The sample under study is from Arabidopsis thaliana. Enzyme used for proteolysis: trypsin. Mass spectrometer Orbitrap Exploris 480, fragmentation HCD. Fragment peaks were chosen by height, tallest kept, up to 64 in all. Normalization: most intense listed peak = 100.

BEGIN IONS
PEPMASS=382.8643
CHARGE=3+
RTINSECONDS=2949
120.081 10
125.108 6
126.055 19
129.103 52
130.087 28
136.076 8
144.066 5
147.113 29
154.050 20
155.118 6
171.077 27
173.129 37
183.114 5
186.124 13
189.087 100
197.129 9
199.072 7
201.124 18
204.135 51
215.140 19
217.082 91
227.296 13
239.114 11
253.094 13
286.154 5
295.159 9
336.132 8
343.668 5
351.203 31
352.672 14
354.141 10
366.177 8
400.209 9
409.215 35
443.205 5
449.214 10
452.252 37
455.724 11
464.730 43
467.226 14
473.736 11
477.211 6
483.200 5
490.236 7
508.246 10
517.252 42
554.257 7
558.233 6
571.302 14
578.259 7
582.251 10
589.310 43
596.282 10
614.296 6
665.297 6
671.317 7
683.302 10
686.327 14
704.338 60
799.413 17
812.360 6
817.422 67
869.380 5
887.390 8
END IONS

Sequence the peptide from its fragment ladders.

Neutral mass 1145.571 Da (precursor m/z 382.8643, 3+).

Stepping through the y ions from the C-terminus, beginning from water plus a proton (19.018):
y1 147.113: +128.095 = K
y2 204.135: +57.022 = G
y3 351.203: +147.068 = F
y4 452.252: +101.049 = T
y5 589.310: +137.058 = H
y6 704.338: +115.028 = D
y7 817.422: +113.084 = L/I
Gap from the last y ion to MH+: 329.16 = a gap of unknown composition

Putting the steps together: (329.16 Da)LDHTFGK. This is not a full sequence. Mass does not tell L from I, so L stands for either.

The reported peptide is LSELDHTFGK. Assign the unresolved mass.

The gap of 329.16 is LSE, calculated 329.159.
Peptide mass: 1145.572 Da (calculated).

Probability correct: 99%
Labelled peaks:
m/z 120.081: imm F
m/z 129.103: y1-H2O
m/z 130.087: y1-NH3
m/z 147.113: y1
m/z 173.129: a2
m/z 183.114: b2-H2O
m/z 186.124: y2-H2O
m/z 189.087: internal SE-CO
m/z 199.072: internal SE-H2O
m/z 201.124: b2
m/z 204.135: y2
m/z 217.082: internal SE
m/z 239.114: internal HT
m/z 253.094: internal DH
m/z 286.154: y5-H2O²⁺
m/z 295.159: y5²⁺
m/z 336.132: internal DHT-H2O
m/z 343.668: y6-H2O²⁺
m/z 351.203: y3
m/z 352.672: y6²⁺
m/z 354.141: internal DHT
m/z 366.177: internal LDH
m/z 400.209: y7-H2O²⁺
m/z 409.215: y7²⁺
m/z 443.205: internal HTFG
m/z 452.252: y4
m/z 464.730: y8-H2O²⁺
m/z 467.226: internal LDHT
m/z 473.736: y8²⁺
m/z 508.246: y9-H2O²⁺
m/z 517.252: y9²⁺
m/z 571.302: y5-H2O
m/z 589.310: y5
m/z 686.327: y6-H2O
m/z 704.338: y6
m/z 799.413: y7-H2O
m/z 817.422: y7